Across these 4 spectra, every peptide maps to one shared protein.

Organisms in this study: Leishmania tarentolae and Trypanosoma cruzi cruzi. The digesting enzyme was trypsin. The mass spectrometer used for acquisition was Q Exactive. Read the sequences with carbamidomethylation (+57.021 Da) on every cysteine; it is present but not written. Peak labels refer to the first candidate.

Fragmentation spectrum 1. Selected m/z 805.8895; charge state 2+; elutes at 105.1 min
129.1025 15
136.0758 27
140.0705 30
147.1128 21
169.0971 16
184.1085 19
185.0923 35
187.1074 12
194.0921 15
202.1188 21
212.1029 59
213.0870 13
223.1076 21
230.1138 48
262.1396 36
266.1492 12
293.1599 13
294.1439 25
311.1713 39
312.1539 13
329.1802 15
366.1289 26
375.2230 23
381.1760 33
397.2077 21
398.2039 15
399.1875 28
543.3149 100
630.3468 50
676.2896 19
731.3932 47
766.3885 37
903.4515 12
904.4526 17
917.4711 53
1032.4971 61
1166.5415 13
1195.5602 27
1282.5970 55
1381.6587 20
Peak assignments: 147.1128 = y1, 262.1396 = y2, 375.2230 = y3, 543.3149 = y5, 630.3468 = y6, 731.3932 = y7, 917.4711 = y8, 1032.4971 = y9, 1195.5602 = y10, 1282.5970 = y11, 1381.6587 = y12, 230.1138 = b2, 329.1802 = b3, 129.1025 = y1-H2O, 212.1029 = b2-H2O, 213.0870 = b2-NH3, 311.1713 = b3-H2O, 312.1539 = b3-NH3, 398.2039 = b4-H2O, 399.1875 = b4-NH3, 676.2896 = b6-H2O, 202.1188 = a2, 169.0971 = int(PA), 185.0923 = int(SP), 187.1074 = int(VS), 366.1289 = int(SYD), 397.2077 = int(PALD), 136.0758 = imm Y
Interpretation: QTVSYDWTSPALDK [near certain]

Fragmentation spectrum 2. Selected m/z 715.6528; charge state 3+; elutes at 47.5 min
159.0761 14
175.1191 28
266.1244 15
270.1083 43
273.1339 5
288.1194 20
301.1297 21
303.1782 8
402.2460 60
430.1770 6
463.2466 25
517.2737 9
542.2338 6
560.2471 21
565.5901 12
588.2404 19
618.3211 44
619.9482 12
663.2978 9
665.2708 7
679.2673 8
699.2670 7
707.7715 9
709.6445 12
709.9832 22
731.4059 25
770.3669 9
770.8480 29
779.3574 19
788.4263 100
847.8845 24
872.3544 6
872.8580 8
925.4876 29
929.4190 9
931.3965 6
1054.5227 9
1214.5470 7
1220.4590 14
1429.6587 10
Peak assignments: 175.1191 = y1, 303.1782 = y2, 402.2460 = y3, 517.2737 = y4, 618.3211 = y5, 731.4059 = y6, 788.4263 = y7, 925.4876 = y8, 463.2466 = y8++, 1054.5227 = y9, 1214.5470 = y10, 1429.6587 = y12, 779.3574 = y13++, 847.8845 = y14++, 929.4190 = y15++, 619.9482 = y15+++, 159.0761 = b2, 288.1194 = b3, 588.2404 = b5, 931.3965 = b8, 1220.4590 = b10, 679.2673 = b11++, 707.7715 = b12++, 872.3544 = b15++, 663.2978 = y11-NH3++, 770.8480 = y13-NH3++, 270.1083 = b3-H2O, 699.2670 = b6-NH3, 560.2471 = a5, 709.6445 = parent-H2O+++, 709.9832 = parent-NH3+++, 266.1244 = int(HQ), 273.1339 = int(YH-CO), 301.1297 = int(YH), 872.8580 = b15++ isotope
Interpretation: GTEYHQSQCEHGITDVQR [near certain]

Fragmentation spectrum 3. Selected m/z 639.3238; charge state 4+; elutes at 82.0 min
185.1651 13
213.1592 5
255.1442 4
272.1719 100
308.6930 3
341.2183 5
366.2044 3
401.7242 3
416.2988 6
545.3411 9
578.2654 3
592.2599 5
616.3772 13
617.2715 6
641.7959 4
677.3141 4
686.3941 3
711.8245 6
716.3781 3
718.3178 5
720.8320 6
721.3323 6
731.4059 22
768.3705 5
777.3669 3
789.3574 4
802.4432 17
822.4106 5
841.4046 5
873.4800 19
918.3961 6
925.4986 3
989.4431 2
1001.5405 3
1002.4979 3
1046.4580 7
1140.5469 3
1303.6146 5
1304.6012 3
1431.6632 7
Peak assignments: 416.2988 = y3, 545.3411 = y4, 616.3772 = y5, 308.6930 = y5++, 731.4059 = y6, 366.2044 = y6++, 802.4432 = y7, 401.7242 = y7++, 873.4800 = y8, 1001.5405 = y9, 617.2715 = b5, 718.3178 = b6, 789.3574 = b7, 918.3961 = b8, 989.4431 = b9, 1046.4580 = b10, 592.2599 = b11++, 641.7959 = b12++, 677.3141 = b13++, 720.8320 = b14++, 777.3669 = b15++, 841.4046 = b16++, 711.8245 = b14-H2O++, 768.3705 = b15-H2O++, 721.3323 = b14++ isotope
Interpretation: REMAETAEAGHVASLQAADAEKLR [near certain]

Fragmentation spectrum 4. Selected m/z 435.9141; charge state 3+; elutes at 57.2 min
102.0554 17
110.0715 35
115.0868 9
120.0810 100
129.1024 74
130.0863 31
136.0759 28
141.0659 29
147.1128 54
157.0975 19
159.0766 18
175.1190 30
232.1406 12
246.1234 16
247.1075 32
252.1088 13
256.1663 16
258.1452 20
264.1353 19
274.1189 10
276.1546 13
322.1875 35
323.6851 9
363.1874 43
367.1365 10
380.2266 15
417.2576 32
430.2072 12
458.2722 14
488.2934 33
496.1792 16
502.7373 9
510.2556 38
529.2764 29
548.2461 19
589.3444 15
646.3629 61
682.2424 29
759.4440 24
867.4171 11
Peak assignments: 175.1190 = y1, 232.1406 = y2, 417.2576 = y4, 488.2934 = y5, 589.3444 = y6, 646.3629 = y7, 323.6851 = y7++, 759.4440 = y8, 380.2266 = y8++, 458.2722 = y10++, 274.1189 = b2-H2O, 430.2072 = b4-H2O, 529.2764 = b5-H2O, 264.1353 = a2, 256.1663 = int(VGV), 136.0759 = imm Y
Interpretation: QYVGVLGTAGKGR [near certain]

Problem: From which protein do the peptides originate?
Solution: Uncharacterized protein (LtaPh_2209500, A0A640KGX4, Leishmania tarentolae).

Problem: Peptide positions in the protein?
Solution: QYVGVLGTAGKGR (152-164), QTVSYDWTSPALDK (655-668), GTEYHQSQCEHGITDVQR (921-938), REMAETAEAGHVASLQAADAEKLR (1140-1163).

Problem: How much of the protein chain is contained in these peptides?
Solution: 6% (69 of 1214 residues).